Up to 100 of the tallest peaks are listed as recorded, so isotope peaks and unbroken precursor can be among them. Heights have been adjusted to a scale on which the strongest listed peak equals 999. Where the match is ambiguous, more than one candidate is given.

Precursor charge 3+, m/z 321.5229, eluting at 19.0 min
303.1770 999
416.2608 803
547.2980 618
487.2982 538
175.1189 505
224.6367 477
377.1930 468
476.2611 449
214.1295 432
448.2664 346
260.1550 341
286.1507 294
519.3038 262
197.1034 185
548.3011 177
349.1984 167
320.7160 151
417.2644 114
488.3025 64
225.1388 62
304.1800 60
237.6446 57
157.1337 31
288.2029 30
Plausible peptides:
1) GRYVALQR, 98%
Formula: C42H71N15O11
Monoisotopic mass: 961.5457 Da
Mass error: +1.2 ppm
Explained intensity: 85%
Bonds covered: 6 of 7
Observed mass: 961.547 Da
Residues the ladder does not order: G1-R2
Peak assignments: 175.12 y1 | 197.10 b2-NH3 | 214.13 b2 | 286.15 y2-NH3 | 303.18 y2 | 304.18 y2 isotope | 349.20 a3 | 377.19 b3 | 416.26 y3 | 417.26 y3 isotope | 448.27 a4 | 476.26 b4 | 487.30 y4 | 488.30 y4 isotope | 519.30 a5 | 547.30 b5 | 548.30 b5 isotope

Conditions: Proteins were digested with trypsin. Recorded on Q Exactive HF.